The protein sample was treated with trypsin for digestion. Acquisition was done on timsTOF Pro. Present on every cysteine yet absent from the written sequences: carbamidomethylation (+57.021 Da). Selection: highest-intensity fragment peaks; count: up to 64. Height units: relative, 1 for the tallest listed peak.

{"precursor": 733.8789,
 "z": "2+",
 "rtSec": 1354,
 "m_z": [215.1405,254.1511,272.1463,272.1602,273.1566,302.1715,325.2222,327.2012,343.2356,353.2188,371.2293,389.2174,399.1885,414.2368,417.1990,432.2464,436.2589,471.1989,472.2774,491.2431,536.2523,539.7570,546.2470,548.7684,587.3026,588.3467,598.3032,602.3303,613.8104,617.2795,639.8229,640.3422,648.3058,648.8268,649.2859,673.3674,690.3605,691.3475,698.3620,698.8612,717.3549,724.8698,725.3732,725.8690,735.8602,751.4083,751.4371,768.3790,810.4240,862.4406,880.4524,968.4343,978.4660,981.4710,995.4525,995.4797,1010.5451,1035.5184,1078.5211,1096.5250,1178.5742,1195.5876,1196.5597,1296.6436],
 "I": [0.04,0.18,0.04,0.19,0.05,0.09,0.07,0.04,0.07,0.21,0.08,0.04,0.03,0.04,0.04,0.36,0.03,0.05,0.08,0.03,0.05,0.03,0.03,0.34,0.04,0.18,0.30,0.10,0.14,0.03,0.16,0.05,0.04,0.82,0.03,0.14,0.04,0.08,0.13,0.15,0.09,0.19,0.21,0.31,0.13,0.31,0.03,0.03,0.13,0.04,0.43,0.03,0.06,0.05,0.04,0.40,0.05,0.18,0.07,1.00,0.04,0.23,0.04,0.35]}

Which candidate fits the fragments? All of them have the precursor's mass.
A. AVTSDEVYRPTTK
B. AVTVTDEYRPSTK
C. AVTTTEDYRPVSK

B

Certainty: secure
Fragment matches:
b(3)-H2O: 254.1511
b(3): 272.1602
int. TVT: 302.1715
a(4): 343.2356
b(4)-H2O: 353.2188
b(4): 371.2293
y(4)-H2O: 414.2368
int. TVTD: 417.1990
y(4): 432.2464
b(5): 472.2774
y(9)-H2O 2+: 539.7570
y(9) 2+: 548.7684
b(6): 587.3026
y(5): 588.3467
y(10) 2+: 598.3032
y(11)-H2O 2+: 639.8229
y(11) 2+: 648.8268
y(12) 2+: 698.3620
y(12) 2+ isotope: 698.8612
prec-H2O 2+: 724.8698
prec-NH3 2+: 725.3732
prec-NH3 2+ isotope: 725.8690
y(6): 751.4083
y(7)-H2O: 862.4406
y(7): 880.4524
y(8)-NH3: 978.4660
y(8): 995.4797
b(9): 1035.5184
y(9)-H2O: 1078.5211
y(9): 1096.5250
y(10)-NH3: 1178.5742
y(10): 1195.5876
y(11): 1296.6436